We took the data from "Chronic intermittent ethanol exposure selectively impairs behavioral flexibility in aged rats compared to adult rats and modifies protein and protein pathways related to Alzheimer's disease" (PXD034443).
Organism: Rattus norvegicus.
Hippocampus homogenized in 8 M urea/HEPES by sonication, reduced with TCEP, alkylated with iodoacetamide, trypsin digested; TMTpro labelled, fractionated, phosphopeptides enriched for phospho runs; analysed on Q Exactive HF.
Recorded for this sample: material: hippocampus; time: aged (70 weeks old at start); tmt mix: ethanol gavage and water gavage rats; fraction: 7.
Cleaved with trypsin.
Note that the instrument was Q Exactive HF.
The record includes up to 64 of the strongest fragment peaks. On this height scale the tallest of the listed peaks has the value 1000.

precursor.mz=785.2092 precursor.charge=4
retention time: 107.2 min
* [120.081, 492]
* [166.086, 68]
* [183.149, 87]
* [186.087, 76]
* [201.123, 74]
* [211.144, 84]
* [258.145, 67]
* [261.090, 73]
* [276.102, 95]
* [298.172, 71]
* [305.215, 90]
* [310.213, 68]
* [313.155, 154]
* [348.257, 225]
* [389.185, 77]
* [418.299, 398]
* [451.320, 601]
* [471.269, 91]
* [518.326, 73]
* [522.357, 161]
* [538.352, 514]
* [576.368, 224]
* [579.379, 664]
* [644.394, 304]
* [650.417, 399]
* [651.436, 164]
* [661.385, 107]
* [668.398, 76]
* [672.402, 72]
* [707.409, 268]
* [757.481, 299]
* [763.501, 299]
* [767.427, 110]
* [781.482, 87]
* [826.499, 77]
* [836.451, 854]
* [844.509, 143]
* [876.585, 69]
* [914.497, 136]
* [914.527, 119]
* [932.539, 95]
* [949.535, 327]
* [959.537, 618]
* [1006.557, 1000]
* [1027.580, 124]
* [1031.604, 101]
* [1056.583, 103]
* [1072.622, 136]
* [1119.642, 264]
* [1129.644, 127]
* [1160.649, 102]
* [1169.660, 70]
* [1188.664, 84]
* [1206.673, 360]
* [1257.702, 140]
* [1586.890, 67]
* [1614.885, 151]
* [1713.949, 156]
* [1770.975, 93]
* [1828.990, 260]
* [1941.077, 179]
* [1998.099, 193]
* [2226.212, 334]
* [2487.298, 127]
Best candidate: [TMTpro]-GTLMELGISPIVTSGLIM[Oxidation]QLLAGAK[TMTpro] (confidence 99%)
Chemical formula: C128[13C]14H247N29[15N]4O40S2
Calculated mass: 3136.8101 Da
Precursor mass error: -0.8 ppm
Matched intensity: 47%
Bonds covered: 13 of 24
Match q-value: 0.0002
Matched peaks: {"1006.557": "b7", "836.451": "b5", "579.379": "y3", "451.320": "y1", "650.417": "y4", "1206.673": "b9", "949.535": "b6", "763.501": "y5", "707.409": "b4", "1119.642": "b8", "576.368": "b3", "522.357": "y2", "276.102": "M[Oxidation]Q internal", "305.215": "whole tag", "183.149": "PI-CO internal", "211.144": "PI internal", "1188.664": "b9-H2O", "389.185": "IM[Oxidation]Q internal", "201.123": "IS internal", "261.090": "ME internal", "876.585": "y6", "310.213": "PIV internal", "258.145": "GIS internal"}